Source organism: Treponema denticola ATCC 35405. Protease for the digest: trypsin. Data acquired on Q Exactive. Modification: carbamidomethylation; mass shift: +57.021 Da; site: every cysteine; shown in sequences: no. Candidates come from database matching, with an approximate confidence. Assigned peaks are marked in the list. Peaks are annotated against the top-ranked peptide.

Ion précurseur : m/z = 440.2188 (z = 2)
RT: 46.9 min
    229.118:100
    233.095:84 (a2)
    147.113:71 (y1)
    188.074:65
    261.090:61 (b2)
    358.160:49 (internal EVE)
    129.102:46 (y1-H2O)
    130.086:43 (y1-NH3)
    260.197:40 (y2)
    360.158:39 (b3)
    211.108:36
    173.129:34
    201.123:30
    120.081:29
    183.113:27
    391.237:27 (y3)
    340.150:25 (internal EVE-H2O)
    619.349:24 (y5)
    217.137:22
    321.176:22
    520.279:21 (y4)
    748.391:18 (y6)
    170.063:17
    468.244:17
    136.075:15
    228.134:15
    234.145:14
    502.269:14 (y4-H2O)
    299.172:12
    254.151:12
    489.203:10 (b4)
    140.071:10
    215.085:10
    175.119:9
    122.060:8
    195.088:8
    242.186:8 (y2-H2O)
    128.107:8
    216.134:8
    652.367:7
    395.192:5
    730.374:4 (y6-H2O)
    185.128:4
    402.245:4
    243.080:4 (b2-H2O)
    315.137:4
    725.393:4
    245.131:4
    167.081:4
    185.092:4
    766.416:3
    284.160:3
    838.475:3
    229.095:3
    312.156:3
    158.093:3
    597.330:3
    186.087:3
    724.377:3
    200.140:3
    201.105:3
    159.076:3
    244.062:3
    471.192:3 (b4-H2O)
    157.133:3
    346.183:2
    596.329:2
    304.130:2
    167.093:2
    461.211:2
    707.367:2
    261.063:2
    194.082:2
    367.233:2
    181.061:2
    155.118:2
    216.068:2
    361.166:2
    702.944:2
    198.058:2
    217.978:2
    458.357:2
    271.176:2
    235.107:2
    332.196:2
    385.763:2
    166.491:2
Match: MEVEMIK
ID confidence: firm, 99%
Competing matches: -
Theoretical neutral mass: 878.4242 Da
Precursor error: -1.3 ppm
Bonds covered: 6 of 6
Source protein: TIGR00266 family protein (TDE_0845, Q73PF4)
Residues: 173-179
Taxon: Treponema denticola
Measured neutral mass: 878.423 Da
Order not fixed by the main ion series: none